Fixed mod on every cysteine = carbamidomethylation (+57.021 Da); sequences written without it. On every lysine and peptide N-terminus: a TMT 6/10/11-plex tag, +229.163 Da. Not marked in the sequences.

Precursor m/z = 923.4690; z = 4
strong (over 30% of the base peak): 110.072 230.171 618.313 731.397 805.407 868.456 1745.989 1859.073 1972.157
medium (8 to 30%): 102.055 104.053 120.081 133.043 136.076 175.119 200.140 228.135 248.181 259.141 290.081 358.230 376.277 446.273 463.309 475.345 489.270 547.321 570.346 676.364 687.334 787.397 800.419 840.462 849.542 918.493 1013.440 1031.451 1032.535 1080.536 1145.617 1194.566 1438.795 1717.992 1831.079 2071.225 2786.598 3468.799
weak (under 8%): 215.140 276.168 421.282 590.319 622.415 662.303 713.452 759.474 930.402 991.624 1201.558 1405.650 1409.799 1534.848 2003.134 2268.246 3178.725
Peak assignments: 102.055 imm. E; 104.053 imm. M; 110.072 imm. H; 120.081 imm. F; 136.076 imm. Y; 230.171 intact tag; 376.277 y1; 463.309 y2; 662.303 b4; 713.452 y4; 930.402 b6; 1013.440 b7-18; 1031.451 b7; 1201.558 b9; 1405.650 b11; 1409.799 y11-17
Best candidate: MGEDMHTIGFGIYEVPEELSGQTNIHLSK
Est. probability: 0.90
Molecular formula: C157[13C]8H258N38[15N]2O51S2; Precursor error: -0.2 ppm; Explained intensity: 30%; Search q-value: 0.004; Protein: Calpain-2 catalytic subunit (CAPN2, P17655); Position in protein: 422-450; Protein's organism: Homo sapiens; Precursor neutral mass: 3689.847 Da; Residues the ladder does not order: M1-D4, M5-H6, I8-G9, F10-G11, I12-I25, H26-L27

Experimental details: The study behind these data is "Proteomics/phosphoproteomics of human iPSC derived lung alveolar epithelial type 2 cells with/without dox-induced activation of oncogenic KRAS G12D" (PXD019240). Organism: Homo sapiens. Sample conditions: strain: iPSC line with NKX2-1 GFP and SFTPC tdTomato reporters; material: iPSC-derived alveolar epithelial type 2 cells; genotype: doxycycline-inducible KRAS G12D in AAVS1; extract: whole proteome; tmt mix: doxycycline vs vehicle. Peptides were generated by digestion with trypsin. Instrument for these spectra: Q Exactive HF-X. Charge deconvolution was applied to those fragments whose charge was readable.